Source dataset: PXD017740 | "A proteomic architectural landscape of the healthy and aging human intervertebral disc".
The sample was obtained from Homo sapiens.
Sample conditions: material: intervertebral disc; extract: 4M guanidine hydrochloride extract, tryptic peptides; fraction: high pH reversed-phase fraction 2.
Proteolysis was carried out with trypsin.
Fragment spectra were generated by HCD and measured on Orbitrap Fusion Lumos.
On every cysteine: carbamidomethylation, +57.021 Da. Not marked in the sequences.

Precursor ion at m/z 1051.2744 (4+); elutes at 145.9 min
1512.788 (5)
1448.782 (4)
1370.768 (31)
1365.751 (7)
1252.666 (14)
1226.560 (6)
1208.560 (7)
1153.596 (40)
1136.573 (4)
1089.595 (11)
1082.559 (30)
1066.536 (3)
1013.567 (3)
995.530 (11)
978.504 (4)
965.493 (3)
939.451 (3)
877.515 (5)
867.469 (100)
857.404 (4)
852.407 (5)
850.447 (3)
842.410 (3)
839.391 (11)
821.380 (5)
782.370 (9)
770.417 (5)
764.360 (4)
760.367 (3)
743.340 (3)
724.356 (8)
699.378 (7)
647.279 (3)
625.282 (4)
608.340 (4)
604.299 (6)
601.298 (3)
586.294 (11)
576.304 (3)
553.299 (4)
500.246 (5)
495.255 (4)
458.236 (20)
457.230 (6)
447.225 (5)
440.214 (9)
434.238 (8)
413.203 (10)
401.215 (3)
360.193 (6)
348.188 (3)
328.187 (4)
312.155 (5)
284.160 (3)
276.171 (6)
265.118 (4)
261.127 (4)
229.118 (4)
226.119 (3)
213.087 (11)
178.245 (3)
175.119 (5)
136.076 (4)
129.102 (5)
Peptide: YTLSYTAGPQGSPLSDPDVQITGNNIM[+15.9949]LVASQPALQGPER (confidence 90%)
Error: +1.1 ppm
Bonds covered: 16 of 39
Protein's organism: Homo sapiens
Residues the ladder does not order: Y1-T2, L3-G8, P9-S12, P13-I26, P38-E39
Annotation: 136.076 is imm Y, 175.119 is y1, 213.087 is DP internal, 226.119 is PQ internal, 261.127 is IM[+15.9949] internal, 265.118 is b2, 312.155 is PDV internal, 360.193 is b3-H2O, 401.215 is y3, 413.203 is PLSD internal, 434.238 is y8++, 440.214 is PDVQ internal, 447.225 is b4-H2O, 458.236 is y4, 553.299 is PDVQI internal, 586.294 is y5, 625.282 is PLSDPD internal, 699.378 is y6, 770.417 is y7, 782.370 is b7-H2O, 839.391 is b8-H2O, 850.447 is y8-NH3, 857.404 is b8, 867.469 is y8, 978.504 is y9-NH3, 995.530 is y9, 1082.559 is y10, 1136.573 is y11-NH3, 1153.596 is y11, 1208.560 is b12-H2O, 1226.560 is b12, 1252.666 is y12, 1365.751 is y13, 1448.782 is y14-CH4SO, 1512.788 is y14